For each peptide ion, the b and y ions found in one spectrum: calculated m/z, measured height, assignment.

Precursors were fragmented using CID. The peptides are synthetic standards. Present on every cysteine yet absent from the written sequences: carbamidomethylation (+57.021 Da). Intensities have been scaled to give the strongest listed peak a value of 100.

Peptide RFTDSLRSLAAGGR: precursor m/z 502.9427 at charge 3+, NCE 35
(145.08, 1)(y3++) (175.12, 5)(y1+) (203.12, 1)(b3++) (216.12, 1)(y5++) (232.14, 1)(y2+) (289.16, 5)(y3+) (304.15, 2)(b5++) (304.18, 2)(b2+)
(316.18, 1)(y7++) (360.20, 14)(y4+) (394.23, 5)(y8++) (405.22, 4)(b3+) (431.24, 31)(y5+) (438.74, 17)(b7++) (450.77, 7)(y9++) (482.25, 13)(b8++)
(494.29, 88)(y10++) (520.25, 100)(b4+) (538.80, 4)(b9++) (544.32, 14)(y6+) (551.80, 5)(y11++) (574.31, 8)(b10++) (602.33, 12)(y12++) (607.28, 12)(b5+)
(609.83, 12)(b11++) (631.35, 36)(y7+) (638.34, 20)(b12++) (666.85, 36)(b13++) (675.86, 31)(y13++) (720.37, 8)(b6+) (787.45, 1)(y8+) (876.47, 1)(b7+)
(900.54, 1)(y9+) (963.50, 1)(b8+) (987.57, 1)(y10+) (1076.58, 1)(b9+) (1102.60, 1)(y11+)

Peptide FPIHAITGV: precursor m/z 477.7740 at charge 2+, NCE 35
(175.11, 25)(y2+) (245.13, 3)(b2+) (248.14, 1)(b4++) (276.16, 45)(y3+) (283.66, 1)(b5++) (299.17, 1)(y6++) (340.20, 2)(b6++) (358.21, 2)(b3+)
(389.24, 6)(y4+) (390.72, 12)(b7++) (404.24, 22)(y8++) (419.23, 27)(b8++) (460.28, 12)(y5+) (495.27, 7)(b4+) (566.31, 12)(b5+) (597.34, 4)(y6+)
(679.39, 100)(b6+) (710.42, 10)(y7+) (780.44, 54)(b7+) (807.47, 6)(y8+) (837.46, 35)(b8+)

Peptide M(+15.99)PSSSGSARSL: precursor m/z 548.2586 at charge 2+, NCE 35
(219.13, 9)(y2+) (245.10, 74)(b2+) (267.16, 1)(y5++) (332.13, 15)(b3+) (339.18, 3)(y7++) (375.24, 22)(y3+) (419.16, 14)(b4+) (426.21, 7)(y9++)
(439.20, 23)(b9++) (446.27, 43)(y4+) (474.74, 25)(y10++) (482.71, 32)(b10++) (506.19, 14)(b5+) (533.30, 34)(y5+) (563.21, 3)(b6+) (590.33, 73)(y6+)
(650.24, 2)(b7+) (677.36, 67)(y7+) (721.28, 3)(b8+) (764.39, 73)(y8+) (851.42, 100)(y9+) (877.38, 6)(b9+) (948.47, 16)(y10+)

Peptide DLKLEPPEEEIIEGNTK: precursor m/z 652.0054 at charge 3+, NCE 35
(210.12, 1)(y4++) (229.12, 1)(b2+) (248.16, 3)(y2+) (300.17, 1)(b5++) (331.18, 2)(y6++) (348.70, 1)(b6++) (357.21, 2)(b3+) (362.20, 8)(y3+)
(387.72, 3)(y7++) (397.23, 4)(b7++) (419.22, 58)(y4+) (452.24, 4)(y8++) (461.75, 3)(b8++) (470.30, 4)(b4+) (516.76, 8)(y9++) (526.27, 7)(b9++)
(548.27, 46)(y5+) (581.29, 2)(y10++) (590.79, 42)(b10++) (599.34, 78)(b5+) (629.81, 4)(y11++) (647.33, 1)(b11++) (661.35, 74)(y6+) (678.34, 82)(y12++)
(696.39, 11)(b6+) (703.87, 64)(b12++) (742.86, 2)(y13++) (768.40, 100)(b13++) (774.44, 15)(y7+) (793.45, 40)(b7+) (796.91, 21)(b14++) (799.40, 4)(y14++)
(853.93, 14)(b15++) (863.45, 4)(y15++) (903.48, 6)(y8+) (904.45, 16)(b16++) (919.99, 2)(y16++) (922.49, 10)(b8+) (1032.52, 3)(y9+) (1051.53, 5)(b9+)
(1161.56, 1)(y10+) (1180.57, 12)(b10+) (1258.62, 1)(y11+) (1293.66, 4)(b11+)

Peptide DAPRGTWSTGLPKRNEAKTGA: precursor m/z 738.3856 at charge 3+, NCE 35
(224.13, 1)(y5++) (248.12, 5)(y3+) (249.13, 1)(b5++) (284.12, 1)(b3+) (299.65, 1)(b6++) (376.22, 6)(y4+) (392.69, 1)(b7++) (436.21, 2)(b8++)
(440.23, 4)(b4+) (447.26, 12)(y5+) (497.25, 5)(b5+) (515.24, 6)(b10++) (536.30, 22)(y10++) (571.78, 3)(b11++) (576.30, 3)(y6+) (592.84, 4)(y11++)
(598.29, 6)(b6+) (620.31, 2)(b12++) (621.35, 7)(y12++) (671.88, 13)(y13++) (684.36, 34)(b13++) (690.34, 77)(y7+) (762.41, 12)(b14++) (784.37, 6)(b7+)
(808.43, 4)(y15++) (819.43, 8)(b15++) (846.44, 6)(y8+) (871.41, 7)(b8+) (883.95, 62)(b16++) (887.47, 15)(y17++) (919.47, 54)(b17++) (965.52, 2)(y18++)
(972.45, 4)(b9+) (974.54, 13)(y9+) (983.52, 100)(b18++) (1014.04, 3)(y19++) (1029.47, 32)(b10+) (1034.04, 2)(b19++) (1049.56, 1)(y20++) (1062.55, 1)(b20++)
(1071.59, 41)(y10+) (1142.56, 25)(b11+) (1184.67, 2)(y11+) (1239.61, 1)(b12+) (1241.70, 2)(y12+) (1342.74, 1)(y13+) (1367.71, 1)(b13+) (1429.78, 1)(y14+)

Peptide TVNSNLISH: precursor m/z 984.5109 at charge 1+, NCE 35
(356.19, 61)(y3+) (469.28, 22)(y4+) (516.24, 16)(b5+) (583.32, 33)(y5+) (629.33, 100)(b6+) (670.35, 53)(y6+) (742.41, 42)(b7+) (784.39, 76)(y7+)
(829.44, 61)(b8+) (883.46, 25)(y8+)

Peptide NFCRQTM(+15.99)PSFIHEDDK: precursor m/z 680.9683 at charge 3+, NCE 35
(262.12, 13)(b2+) (262.14, 13)(y2+) (322.14, 2)(y5++) (353.66, 4)(b5++) (377.17, 2)(y3+) (378.68, 3)(y6++) (404.18, 4)(b6++) (422.15, 4)(b3+)
(452.21, 3)(y7++) (477.70, 8)(b7++) (506.21, 8)(y4+) (526.23, 2)(b8++) (544.26, 19)(y9++) (569.74, 3)(b9++) (578.25, 6)(b4+) (617.77, 12)(y10++)
(643.27, 20)(y5+) (643.28, 20)(b10++) (699.82, 8)(b11++) (706.31, 6)(b5+) (732.33, 2)(y12++) (756.35, 9)(y6+) (768.35, 6)(b12++) (807.36, 7)(b6+)
(810.38, 7)(y13++) (832.87, 6)(b13++) (890.38, 100)(b14++) (890.39, 100)(y14++) (903.42, 9)(y7+) (947.90, 18)(b15++) (954.39, 17)(b7+) (963.93, 1)(y15++)
(990.45, 3)(y8+) (1051.44, 1)(b8+) (1087.51, 34)(y9+) (1138.48, 1)(b9+) (1234.54, 1)(y10+) (1285.55, 2)(b10+) (1335.59, 1)(y11+) (1398.63, 1)(b11+)
(1463.65, 1)(y12+)

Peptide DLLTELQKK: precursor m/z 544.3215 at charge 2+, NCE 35
(229.12, 23)(b2+) (275.21, 7)(y2+) (323.20, 1)(y5++) (342.20, 8)(b3+) (373.72, 7)(y6++) (403.27, 11)(y3+) (430.27, 73)(y7++) (443.25, 5)(b4+)
(471.27, 4)(b8++) (486.81, 100)(y8++) (516.35, 37)(y4+) (572.29, 4)(b5+) (645.39, 34)(y5+) (685.38, 10)(b6+) (746.44, 99)(y6+) (813.44, 8)(b7+)
(859.52, 44)(y7+) (941.53, 7)(b8+) (972.61, 1)(y8+)

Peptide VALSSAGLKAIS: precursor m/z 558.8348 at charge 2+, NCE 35
(171.11, 2)(b2+) (219.13, 8)(y2+) (284.20, 3)(b3+) (290.17, 2)(y3+) (330.21, 1)(y7++) (371.23, 3)(b4+) (414.25, 3)(b9++) (417.24, 1)(y9++)
(418.27, 13)(y4+) (449.77, 47)(b10++) (458.26, 3)(b5+) (473.78, 9)(y10++) (506.31, 100)(b11++) (529.30, 12)(b6+) (531.35, 17)(y5+) (586.32, 2)(b7+)
(588.37, 20)(y6+) (659.41, 8)(y7+) (699.40, 11)(b8+) (746.44, 7)(y8+) (827.50, 9)(b9+) (833.47, 11)(y9+) (898.54, 91)(b10+) (946.56, 5)(y10+)
(1011.62, 14)(b11+) (1017.59, 1)(y11+)

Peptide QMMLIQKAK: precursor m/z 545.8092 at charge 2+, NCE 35
(218.15, 10)(y2+) (260.11, 18)(b2+) (346.24, 19)(y3+) (391.15, 21)(b3+) (416.26, 24)(y7++) (474.30, 64)(y4+) (481.78, 29)(y8++) (504.23, 41)(b4+)
(587.39, 72)(y5+) (617.31, 10)(b5+) (700.47, 51)(y6+) (745.37, 15)(b6+) (831.51, 100)(y7+) (873.47, 6)(b7+) (944.51, 30)(b8+) (962.55, 20)(y8+)

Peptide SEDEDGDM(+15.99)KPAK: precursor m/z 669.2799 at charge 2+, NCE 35
(217.08, 5)(b2+) (315.20, 70)(y3+) (332.11, 56)(b3+) (443.30, 47)(y4+) (503.73, 50)(y9++) (561.24, 60)(y10++) (576.18, 65)(b5+) (625.76, 17)(y11++)
(748.23, 20)(b7+) (762.38, 100)(y7+) (877.41, 93)(y8+) (895.26, 14)(b8+) (1006.45, 21)(y9+) (1023.36, 22)(b9+) (1120.41, 5)(b10+) (1121.48, 17)(y10+)
(1191.45, 57)(b11+)

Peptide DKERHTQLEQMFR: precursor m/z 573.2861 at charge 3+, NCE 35
(175.12, 5)(y1+) (187.09, 1)(b3++) (227.12, 2)(y3++) (244.13, 3)(b2+) (265.14, 1)(b4++) (291.15, 1)(y4++) (322.19, 5)(y2+) (333.67, 4)(b5++)
(355.67, 4)(y5++) (373.17, 8)(b3+) (384.19, 5)(b6++) (412.21, 2)(y6++) (448.22, 19)(b7++) (453.23, 10)(y3+) (476.24, 2)(y7++) (504.76, 13)(b8++)
(526.76, 9)(y8++) (529.27, 100)(b4+) (581.29, 18)(y4+) (595.29, 5)(y9++) (633.32, 10)(b10++) (666.33, 13)(b5+) (673.34, 26)(y10++) (698.84, 6)(b11++)
(710.33, 41)(y5+) (737.86, 45)(y11++) (767.38, 3)(b6+) (772.37, 10)(b12++) (801.91, 1)(y12++) (823.41, 29)(y6+) (895.44, 2)(b7+) (951.47, 6)(y7+)
(1008.52, 1)(b8+) (1052.52, 2)(y8+) (1137.56, 1)(b9+) (1189.58, 1)(y9+) (1265.62, 1)(b10+) (1396.66, 1)(b11+)

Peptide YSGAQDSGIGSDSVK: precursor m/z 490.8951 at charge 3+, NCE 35
(147.11, 1)(y1+) (167.11, 1)(y3++) (246.18, 1)(y2+) (251.10, 4)(b2+) (268.14, 1)(y5++) (296.65, 2)(y6++) (308.12, 1)(b3+) (333.21, 3)(y3+)
(353.19, 7)(y7++) (379.16, 2)(b4+) (381.70, 7)(y8++) (425.22, 6)(y9++) (448.24, 3)(y4+) (482.73, 7)(y10++) (507.22, 6)(b5+) (535.27, 5)(y5+)
(582.28, 2)(y12++) (592.29, 100)(y6+) (610.79, 13)(y13++) (622.25, 8)(b6+) (654.31, 10)(y14++) (705.38, 7)(y7+) (709.28, 5)(b7+) (762.40, 8)(y8+)
(766.30, 64)(b8+) (849.43, 1)(y9+) (879.38, 3)(b9+) (936.41, 1)(b10+) (964.46, 1)(y10+)